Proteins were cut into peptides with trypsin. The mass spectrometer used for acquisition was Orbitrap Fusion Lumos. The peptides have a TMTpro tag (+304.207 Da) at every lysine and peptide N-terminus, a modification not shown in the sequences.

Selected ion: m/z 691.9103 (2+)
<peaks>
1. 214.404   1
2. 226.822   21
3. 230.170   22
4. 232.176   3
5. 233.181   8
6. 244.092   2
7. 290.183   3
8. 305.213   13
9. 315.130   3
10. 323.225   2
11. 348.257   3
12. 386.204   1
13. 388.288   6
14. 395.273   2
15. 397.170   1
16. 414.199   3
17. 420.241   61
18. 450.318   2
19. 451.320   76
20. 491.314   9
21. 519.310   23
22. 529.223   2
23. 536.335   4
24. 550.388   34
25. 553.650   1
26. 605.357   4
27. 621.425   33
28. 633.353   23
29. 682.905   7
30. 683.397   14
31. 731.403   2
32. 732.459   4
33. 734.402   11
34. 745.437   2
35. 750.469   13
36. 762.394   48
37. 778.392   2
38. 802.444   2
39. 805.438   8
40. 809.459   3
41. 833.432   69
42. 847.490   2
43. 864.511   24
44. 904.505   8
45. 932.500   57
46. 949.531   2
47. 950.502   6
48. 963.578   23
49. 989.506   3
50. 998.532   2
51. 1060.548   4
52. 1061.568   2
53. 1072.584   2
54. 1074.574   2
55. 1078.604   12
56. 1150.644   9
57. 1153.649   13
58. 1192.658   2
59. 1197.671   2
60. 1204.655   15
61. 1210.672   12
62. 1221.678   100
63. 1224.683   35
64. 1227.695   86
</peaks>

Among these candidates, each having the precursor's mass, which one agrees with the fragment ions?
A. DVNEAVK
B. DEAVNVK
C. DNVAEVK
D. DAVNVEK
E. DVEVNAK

Answer A: DVNEAVK.

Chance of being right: 99%
Fragment annotation:
- 451.32: y1
- 550.39: y2
- 621.43: y3
- 750.47: y4
- 864.51: y5
- 963.58: y6
- 420.24: b1
- 519.31: b2
- 633.35: b3
- 762.39: b4
- 833.43: b5
- 932.50: b6
- 732.46: y4-H2O
- 847.49: y5-NH3
- 491.31: a2
- 605.36: a3
- 734.40: a4
- 805.44: a5
- 904.51: a6
- 682.91: precursor-H2O(2+)
- 683.40: precursor-NH3(2+)
- 244.09: int(NE)
- 315.13: int(NEA)
- 414.20: int(VNEA)
- 305.21: tag ion